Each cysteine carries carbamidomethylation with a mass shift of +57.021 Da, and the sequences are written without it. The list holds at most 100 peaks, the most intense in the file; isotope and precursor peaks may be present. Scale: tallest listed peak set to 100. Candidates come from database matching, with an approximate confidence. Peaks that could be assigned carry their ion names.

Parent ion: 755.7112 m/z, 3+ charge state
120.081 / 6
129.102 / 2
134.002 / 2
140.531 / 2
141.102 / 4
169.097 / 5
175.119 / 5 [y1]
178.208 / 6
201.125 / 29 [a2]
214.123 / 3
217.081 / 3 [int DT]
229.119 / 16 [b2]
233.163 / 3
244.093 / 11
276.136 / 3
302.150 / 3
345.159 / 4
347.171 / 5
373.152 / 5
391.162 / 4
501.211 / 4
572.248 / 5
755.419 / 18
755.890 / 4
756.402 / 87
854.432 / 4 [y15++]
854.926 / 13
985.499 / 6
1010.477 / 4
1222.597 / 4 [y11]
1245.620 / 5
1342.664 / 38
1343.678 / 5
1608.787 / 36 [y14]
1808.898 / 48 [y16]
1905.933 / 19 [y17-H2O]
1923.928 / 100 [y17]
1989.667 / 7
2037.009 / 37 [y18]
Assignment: DLIDTVTERPTTTTETQTSR (confidence 0.90)
Calculated mass: 2264.1132 Da
Precursor error: -0.6 ppm
Matched intensity: 53%
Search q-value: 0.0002
Neutral mass: 2264.112 Da
Order not shown by the fragments: D1-L2, T7-R9, P10-S19

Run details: Organisms in this study: Spodoptera frugiperda and Trichoplusia ni. Proteolysis was carried out with trypsin. The software merged each recognised isotope cluster into one peak at charge 1.